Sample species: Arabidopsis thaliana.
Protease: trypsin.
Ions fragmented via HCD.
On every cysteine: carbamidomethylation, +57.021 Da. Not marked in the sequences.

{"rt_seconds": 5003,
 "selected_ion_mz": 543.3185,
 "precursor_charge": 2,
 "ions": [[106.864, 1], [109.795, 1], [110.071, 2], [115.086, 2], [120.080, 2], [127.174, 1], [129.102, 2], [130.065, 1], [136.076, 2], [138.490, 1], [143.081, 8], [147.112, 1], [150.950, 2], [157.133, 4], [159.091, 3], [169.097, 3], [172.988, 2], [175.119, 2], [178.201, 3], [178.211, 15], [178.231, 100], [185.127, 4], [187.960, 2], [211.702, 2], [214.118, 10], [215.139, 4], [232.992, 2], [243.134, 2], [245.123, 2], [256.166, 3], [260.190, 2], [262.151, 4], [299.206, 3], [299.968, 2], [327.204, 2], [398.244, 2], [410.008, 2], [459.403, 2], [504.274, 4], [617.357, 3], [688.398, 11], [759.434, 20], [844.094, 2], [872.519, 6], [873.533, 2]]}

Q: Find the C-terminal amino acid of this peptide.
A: R, arginine.

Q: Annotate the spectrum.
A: 175.119 y1, 262.151 y2, 504.274 y4, 617.357 y5, 688.398 y6, 759.434 y7, 872.519 y8, 143.081 b2, 214.118 b3, 327.204 b4, 398.244 b5, 245.123 y2-NH3, 115.086 a2, 299.206 a4, 256.166 int(AAI)

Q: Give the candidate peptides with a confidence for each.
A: AAAIAAILESR
Assignment confidence: almost certain, 99%
Next best: none close

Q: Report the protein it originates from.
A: Peptidyl-prolyl cis-trans isomerase CYP65 (CYP65, Q9FJX0), residues 233 to 243; the same sequence is also encoded elsewhere (other genes: 3).

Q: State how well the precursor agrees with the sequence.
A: Using the theoretical m/z of 543.3193, one obtains an error of -1.5 ppm.

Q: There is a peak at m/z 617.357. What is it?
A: Peak at m/z 617.357, assigned y5: the last 5 residues (ILESR), charge 1+.